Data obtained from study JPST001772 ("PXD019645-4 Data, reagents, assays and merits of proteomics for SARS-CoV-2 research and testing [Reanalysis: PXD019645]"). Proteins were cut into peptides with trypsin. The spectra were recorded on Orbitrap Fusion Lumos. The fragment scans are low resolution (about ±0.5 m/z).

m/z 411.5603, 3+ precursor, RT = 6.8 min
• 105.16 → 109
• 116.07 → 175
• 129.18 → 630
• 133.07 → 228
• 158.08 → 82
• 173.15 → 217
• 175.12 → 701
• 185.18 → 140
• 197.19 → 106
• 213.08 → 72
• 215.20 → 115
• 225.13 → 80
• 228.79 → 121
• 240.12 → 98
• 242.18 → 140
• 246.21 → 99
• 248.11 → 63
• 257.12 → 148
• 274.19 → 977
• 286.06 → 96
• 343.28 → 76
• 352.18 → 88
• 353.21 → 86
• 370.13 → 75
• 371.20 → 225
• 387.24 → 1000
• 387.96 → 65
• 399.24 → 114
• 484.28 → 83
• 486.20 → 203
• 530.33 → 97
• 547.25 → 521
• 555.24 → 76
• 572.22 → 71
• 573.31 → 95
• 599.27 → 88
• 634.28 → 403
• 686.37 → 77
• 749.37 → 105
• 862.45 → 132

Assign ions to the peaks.
| m/z | ion |
|---|---|
| 387.24 | y3 |
| 274.19 | y2 |
| 175.12 | y1 |
| 547.25 | y4 |
| 634.28 | y5 |
| 371.20 | b3 |
| 257.12 | y2-NH3 |
| 242.18 | b2 |
| 862.45 | y7 |
| 749.37 | y6 |
| 599.27 | b5 |
| 484.28 | b4 |
| 158.08 | y1-NH3 |
| 225.13 | b2-NH3 |
| 686.37 | b6 |
| 343.28 | a3 |
| 370.13 | y3-NH3 |

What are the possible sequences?
IKELDSC(+57.02)LVR
Match confidence: firm
Competing matches: -

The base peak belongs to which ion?
m/z: 387.24 | Ion: y3 | Description: the last 3 residues (LVR), charge 1+